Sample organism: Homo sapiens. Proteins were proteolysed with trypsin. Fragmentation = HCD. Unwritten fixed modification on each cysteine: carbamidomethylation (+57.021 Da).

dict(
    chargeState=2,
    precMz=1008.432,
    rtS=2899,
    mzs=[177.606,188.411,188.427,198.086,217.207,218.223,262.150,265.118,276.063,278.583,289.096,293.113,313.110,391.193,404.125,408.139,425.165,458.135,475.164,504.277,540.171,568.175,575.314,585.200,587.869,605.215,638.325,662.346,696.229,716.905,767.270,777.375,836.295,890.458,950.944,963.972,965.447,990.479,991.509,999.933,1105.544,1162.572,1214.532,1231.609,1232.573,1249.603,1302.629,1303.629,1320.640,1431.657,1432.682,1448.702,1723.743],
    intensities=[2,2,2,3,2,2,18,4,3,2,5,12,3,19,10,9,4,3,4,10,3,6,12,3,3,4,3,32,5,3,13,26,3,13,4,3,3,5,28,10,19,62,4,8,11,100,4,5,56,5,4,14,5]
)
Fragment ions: y2 at 262.150, y3 at 391.193, y4 at 504.277, y5 at 575.314, y6 at 662.346, y7 at 777.375, y8 at 890.458, y9 at 991.509, y10 at 1105.544, y11 at 1162.572, y12 at 1249.603, y13 at 1320.640, y14 at 1448.702, y16 at 1723.743, b2 at 293.113, b3 at 408.139, b4 at 568.175, b5 at 696.229, b6 at 767.270, y12-NH3 at 1232.573, y13-H2O at 1302.629, y13-NH3 at 1303.629, y14-NH3 at 1431.657, b7-H2O at 836.295, a2 at 265.118, a4 at 540.171, precursor-NH3++ at 999.933, DC internal at 276.063, CQ internal at 289.096, DCQ internal at 404.125, DCQA internal at 475.164
Suggested sequence: YEDCQASGNTLDSALESR
Probability correct: 0.99
Other possibilities: none
PTMs: only the fixed ones
Elemental formula: C80H126N24O35S
Bonds covered: 15 of 17
From protein: Zinc finger protein 711 (ZNF711, Q9Y462)
Protein positions: 315-332
Taxon: Homo sapiens
Residues whose order the peaks leave open: Y1-E2, S17-R18